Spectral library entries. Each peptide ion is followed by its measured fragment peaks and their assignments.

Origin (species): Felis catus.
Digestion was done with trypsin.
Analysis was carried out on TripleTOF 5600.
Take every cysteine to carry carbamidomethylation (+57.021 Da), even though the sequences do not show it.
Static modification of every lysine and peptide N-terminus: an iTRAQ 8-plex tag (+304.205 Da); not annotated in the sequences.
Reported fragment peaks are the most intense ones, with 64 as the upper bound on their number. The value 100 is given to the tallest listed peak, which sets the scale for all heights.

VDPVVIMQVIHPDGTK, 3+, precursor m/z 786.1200
110.07: 66% "H immonium"
129.10: 11%
136.08: 37%
139.09: 15%
141.09: 13%
143.10: 11%
143.11: 19%
145.10: 23%
147.11: 17%
149.12: 11%
159.09: 17%
163.11: 11%
169.14: 17%
175.12: 12%
185.17: 13%
197.13: 17%
201.18: 51%
203.18: 21%
205.19: 26%
217.08: 11%
219.19: 32%
221.20: 17%
223.20: 18%
227.10: 14%
229.12: 11%
233.13: 11%
235.12: 12%
260.11: 19%
296.20: 19% "y3-H2O++"
305.21: 27% "whole tag"
312.16: 13%
323.21: 13%
359.18: 11%
373.19: 17% "internal-IMQ"
404.28: 34% "b1"
411.23: 14% "y5++"
451.31: 42% "y1"
519.30: 100% "b2"
585.27: 11%
609.39: 23% "y3"
616.35: 11% "b3"
622.36: 14%
668.36: 11%
706.35: 12%
715.43: 40% "b4"
724.39: 19%
814.45: 14%
814.49: 28% "b5"
814.51: 33%
821.43: 14%
821.46: 52% "y5"
821.49: 12%
822.49: 14%
823.47: 11%
920.52: 14%
927.55: 21%
927.59: 15% "b6"
958.52: 25% "y6"
1071.61: 11% "y7"
1186.69: 12% "b8"
1285.73: 12% "b9"
1285.78: 15%
1398.84: 12% "b10"
1535.85: 11%
Conf.: very high, 99%

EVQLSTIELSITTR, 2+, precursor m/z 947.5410
136.08: 17%
143.11: 9%
145.10: 10%
147.11: 9%
159.09: 17%
175.12: 32% "y1"
201.18: 27%
203.18: 13%
205.19: 9%
219.19: 18%
276.16: 7% "y2"
305.21: 11% "whole tag"
323.22: 14%
377.21: 10% "y3"
406.25: 7%
434.26: 100% "b1"
435.25: 12%
435.27: 7%
451.31: 8%
505.33: 12% "a2"
533.32: 42% "b2"
564.28: 10%
577.33: 12% "y5"
628.35: 15%
661.35: 15%
661.39: 47% "b3"
672.39: 8% "y12-H2O++"
690.41: 16% "y6"
690.43: 13%
758.44: 8%
774.46: 16% "b4"
819.46: 9% "y7"
820.45: 7%
932.55: 11% "y8"
944.53: 14% "b6-H2O"
944.56: 8%
1033.60: 12% "y9"
1071.53: 12%
1075.64: 9% "b7"
1120.60: 23%
1120.63: 28% "y10"
1120.66: 15%
1181.55: 8%
1233.69: 15%
1233.71: 20% "y11"
1233.75: 17%
1239.60: 9%
1257.66: 13%
1283.55: 7%
1283.60: 15%
1284.56: 8%
1284.64: 9%
1344.74: 9% "y12-NH3"
1361.72: 13%
1361.75: 27% "y12"
1361.78: 30%
1361.82: 10%
1460.80: 30%
1460.84: 54% "y13"
1460.90: 10%
1461.76: 8%
1876.02: 9%
1876.09: 22%
1894.95: 22%
Conf.: very high, 99%

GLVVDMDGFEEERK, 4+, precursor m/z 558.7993
110.07: 21%
129.10: 8%
136.08: 28%
139.09: 7%
141.09: 6%
143.10: 16%
145.10: 14%
147.11: 8%
162.10: 7%
163.09: 7%
163.11: 7%
169.13: 12%
171.08: 10%
175.12: 21%
183.15: 10%
185.17: 6%
197.13: 7%
201.12: 6%
201.18: 48%
203.19: 12%
205.19: 15%
211.15: 8%
215.10: 9%
219.08: 9%
219.19: 26%
221.19: 9%
223.20: 10%
247.08: 8%
305.21: 6%
305.21: 18% "whole tag"
323.22: 16%
362.23: 79% "b1"
440.28: 8%
447.32: 36% "a2"
447.34: 10%
451.31: 6%
451.32: 26% "y1"
452.32: 8%
475.32: 100% "b2"
476.32: 11%
522.36: 9%
546.39: 17% "a3"
574.36: 20%
574.39: 55% "b3"
574.41: 8%
575.37: 8%
621.42: 6%
662.34: 7%
673.46: 7% "b4"
718.39: 11%
718.43: 9%
723.37: 6%
732.42: 19%
736.47: 6% "y3"
766.35: 9%
780.36: 13% "y10++"
789.48: 7%
894.41: 7%
894.44: 6%
907.53: 7%
1198.64: 23% "y7"
1255.49: 6%
1313.67: 14% "y8"
1559.76: 7%
Conf.: very high, 99%

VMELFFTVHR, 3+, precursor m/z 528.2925
102.06: 8% "E immonium"
104.06: 8%
110.07: 26% "H immonium"
129.10: 6%
139.09: 6%
141.09: 11%
143.11: 8%
145.10: 15%
147.11: 8%
149.12: 8%
158.10: 6%
159.09: 11%
159.10: 8%
175.12: 27% "y1"
176.11: 8%
201.18: 12%
203.19: 6%
205.19: 14%
219.19: 8%
221.20: 8%
233.16: 8%
237.14: 8%
252.15: 6%
261.09: 8% "internal-ME"
267.15: 9%
295.15: 25% "y2-NH3"
305.21: 18% "whole tag"
305.21: 6%
312.18: 12% "y2"
338.19: 8%
376.28: 10% "a1"
403.27: 8%
404.27: 100% "b1"
405.28: 7%
411.24: 15% "y3"
418.29: 21%
451.31: 10%
495.27: 9% "y4-NH3"
512.27: 10%
512.30: 28% "y4"
531.38: 9%
535.31: 23%
535.33: 34% "b2"
588.40: 17%
636.37: 6% "a3"
637.37: 6%
659.34: 12%
659.36: 29% "y5"
659.38: 13%
664.33: 19%
664.36: 47% "b3"
664.38: 40%
676.39: 6%
694.42: 6%
746.47: 9%
749.45: 6% "a4"
775.49: 7%
777.42: 16%
777.46: 15% "b4"
806.40: 6%
806.43: 20% "y6"
807.41: 9%
919.50: 7% "y7"
1048.53: 6% "y8"
Conf.: very high, 99%

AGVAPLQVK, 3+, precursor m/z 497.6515
101.07: 4% "Q immonium"
129.10: 10%
130.09: 5%
136.08: 20%
139.09: 6%
141.09: 12%
143.10: 13%
145.10: 6%
145.11: 6%
147.11: 11%
149.12: 7%
158.09: 4%
159.10: 7%
160.09: 5%
161.11: 6%
162.10: 6%
175.12: 5%
182.13: 4%
183.11: 7%
183.15: 28% "internal-PL-CO"
200.14: 4%
201.18: 27%
203.18: 23%
205.19: 17%
211.14: 16% "internal-PL"
219.19: 19%
221.19: 14%
223.20: 9%
228.17: 5%
272.17: 4%
302.19: 5%
305.21: 14% "whole tag"
323.22: 9%
339.20: 13%
362.23: 11%
376.25: 31% "b1"
432.27: 5%
433.27: 71% "b2"
451.32: 56% "y1"
461.30: 10%
504.34: 34% "a3"
531.34: 5%
532.34: 83% "b3"
533.33: 5%
548.36: 5%
548.38: 4%
550.38: 33% "y2"
575.33: 15%
575.35: 16%
575.38: 5%
581.38: 8%
603.37: 100% "b4"
604.35: 5%
660.43: 5% "y3-H2O"
661.41: 14% "y3-NH3"
661.43: 6%
678.43: 4%
678.45: 6% "y3"
694.41: 5%
700.43: 6% "b5"
722.40: 4%
722.42: 5%
813.50: 8% "b6"
813.53: 5%
Conf.: very high, 99%